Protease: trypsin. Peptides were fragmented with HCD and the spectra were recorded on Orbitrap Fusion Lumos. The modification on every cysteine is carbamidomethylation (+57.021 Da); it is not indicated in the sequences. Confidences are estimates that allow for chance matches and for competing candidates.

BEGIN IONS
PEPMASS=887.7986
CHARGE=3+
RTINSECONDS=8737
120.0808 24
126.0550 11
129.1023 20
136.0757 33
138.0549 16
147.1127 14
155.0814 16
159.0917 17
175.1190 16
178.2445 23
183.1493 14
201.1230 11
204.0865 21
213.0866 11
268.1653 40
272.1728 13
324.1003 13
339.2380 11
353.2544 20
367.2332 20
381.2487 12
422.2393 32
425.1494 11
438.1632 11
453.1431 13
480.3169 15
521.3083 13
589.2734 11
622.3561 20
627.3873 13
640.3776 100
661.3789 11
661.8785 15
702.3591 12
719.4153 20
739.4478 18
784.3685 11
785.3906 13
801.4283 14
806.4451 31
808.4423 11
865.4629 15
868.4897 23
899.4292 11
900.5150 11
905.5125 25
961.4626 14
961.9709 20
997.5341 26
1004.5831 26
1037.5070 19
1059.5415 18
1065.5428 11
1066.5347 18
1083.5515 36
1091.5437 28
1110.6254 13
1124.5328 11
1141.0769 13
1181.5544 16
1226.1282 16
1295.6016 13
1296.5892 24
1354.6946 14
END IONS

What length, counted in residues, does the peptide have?
23 residues.

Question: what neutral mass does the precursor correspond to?
By the relation M = (m/z − 1.00728) × 3, M is 2660.374 Da.

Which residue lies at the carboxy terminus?
Residue: arginine (R).

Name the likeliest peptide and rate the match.
LPGLVFLYM(ox)EKN(deam)Q(deam)LEEVPSALPR [98%]

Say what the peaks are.
175.1190 is y(1), 272.1728 is y(2), 640.3776 is y(6), 739.4478 is y(7), 868.4897 is y(8), 997.5341 is y(9), 1110.6254 is y(10), 1354.6946 is y(12), 961.4626 is y(16)++, 1091.5437 is y(18)++, 1141.0769 is y(19)++, 1226.1282 is y(21)++, 268.1653 is b(3), 381.2487 is b(4), 480.3169 is b(5), 627.3873 is b(6), 961.9709 is b(16)++, 1059.5415 is y(18)-CH4SO++, 183.1493 is a(2), 353.2544 is a(4), 155.0814 is int PG, 367.2332 is int PGLV, 120.0808 is immonium F, 136.0757 is immonium Y

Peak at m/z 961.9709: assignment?
The peak at m/z 961.9709 comes from b(16)++, that is, the first 16 residues (LPGLVFLYMEKNQLEE), charge 2+.